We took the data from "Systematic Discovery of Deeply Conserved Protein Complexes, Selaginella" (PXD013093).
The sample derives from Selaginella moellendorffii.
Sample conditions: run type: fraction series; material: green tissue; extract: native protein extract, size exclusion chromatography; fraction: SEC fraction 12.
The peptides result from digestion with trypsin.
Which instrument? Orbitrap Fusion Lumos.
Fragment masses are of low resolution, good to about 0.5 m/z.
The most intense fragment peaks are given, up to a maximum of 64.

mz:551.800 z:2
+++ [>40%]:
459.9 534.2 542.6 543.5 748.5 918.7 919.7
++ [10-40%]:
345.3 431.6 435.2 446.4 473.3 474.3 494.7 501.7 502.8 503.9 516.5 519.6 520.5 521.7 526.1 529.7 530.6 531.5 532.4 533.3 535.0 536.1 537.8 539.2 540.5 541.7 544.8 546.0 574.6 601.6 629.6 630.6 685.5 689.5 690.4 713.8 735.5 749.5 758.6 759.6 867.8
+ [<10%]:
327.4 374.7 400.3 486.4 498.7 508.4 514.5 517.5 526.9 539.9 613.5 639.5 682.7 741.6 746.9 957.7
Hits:
* AIGLM[+15.9949]QQPTK: 99%
Intensity explained: 44%; Bond coverage: 7 of 9; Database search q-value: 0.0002
Peak annotations:
ion	m/z
a4 or y3-H2O	327.4
y3	345.3
y6^2	374.7
y7^2	431.6
y8^2	459.9
y4	473.3
y9^2	516.5
parent-H2O^2	542.6
y5	601.6
b6-NH3	613.5
b6	630.6
b7-NH3	741.6
y6	748.5
y6 iso1	749.5
b7	758.6
b7 iso1	759.6
y8	918.7
y8 iso1	919.7